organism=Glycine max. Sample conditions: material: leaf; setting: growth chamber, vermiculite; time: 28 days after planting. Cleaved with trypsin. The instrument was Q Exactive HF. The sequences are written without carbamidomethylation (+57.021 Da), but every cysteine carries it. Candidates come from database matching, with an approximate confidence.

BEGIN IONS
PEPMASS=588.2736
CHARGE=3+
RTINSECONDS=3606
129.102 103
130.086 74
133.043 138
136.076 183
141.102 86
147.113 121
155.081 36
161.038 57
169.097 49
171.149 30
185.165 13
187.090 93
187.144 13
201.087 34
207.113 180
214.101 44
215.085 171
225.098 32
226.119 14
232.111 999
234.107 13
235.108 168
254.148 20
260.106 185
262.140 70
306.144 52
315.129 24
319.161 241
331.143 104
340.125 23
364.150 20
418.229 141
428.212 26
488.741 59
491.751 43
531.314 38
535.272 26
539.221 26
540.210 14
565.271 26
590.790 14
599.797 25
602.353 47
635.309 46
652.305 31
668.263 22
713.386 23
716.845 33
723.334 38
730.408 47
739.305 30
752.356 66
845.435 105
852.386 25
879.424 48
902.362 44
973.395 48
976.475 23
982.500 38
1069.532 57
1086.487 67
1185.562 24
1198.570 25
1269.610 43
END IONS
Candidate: CVAYAESHDQALVGDK
Probability correct: 99%
Close rivals: none close
PTMs: only the fixed ones | Theoretical neutral mass: 1761.7992 Da | Error: -0.1 ppm | Backbone bonds with an ion: 14 of 15 | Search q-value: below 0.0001 | Measured neutral mass: 1761.799 Da
Peak assignments: 129.102 -> y1-H2O, 130.086 -> y1-NH3, 133.043 -> a1, 136.076 -> Y immonium, 147.113 -> y1, 201.087 -> int. AE, 207.113 -> int. AY-CO, 225.098 -> int. SH, 232.111 -> a2, 235.108 -> int. AY, 260.106 -> b2, 262.140 -> y2, 306.144 -> int. AYA, 315.129 -> int. DQA, 319.161 -> y3, 331.143 -> b3, 340.125 -> int. SHD, 364.150 -> int. YAE, 418.229 -> y4, 428.212 -> int. DQAL, 491.751 -> y9²⁺, 531.314 -> y5, 535.272 -> y10²⁺, 590.790 -> y11-H2O²⁺, 599.797 -> y11²⁺, 602.353 -> y6, 635.309 -> y12²⁺, 713.386 -> y7-NH3, 716.845 -> y13²⁺, 730.408 -> y7, 752.356 -> y14²⁺, 845.435 -> y8, 982.500 -> y9, 1069.532 -> y10, 1198.570 -> y11, 1269.610 -> y12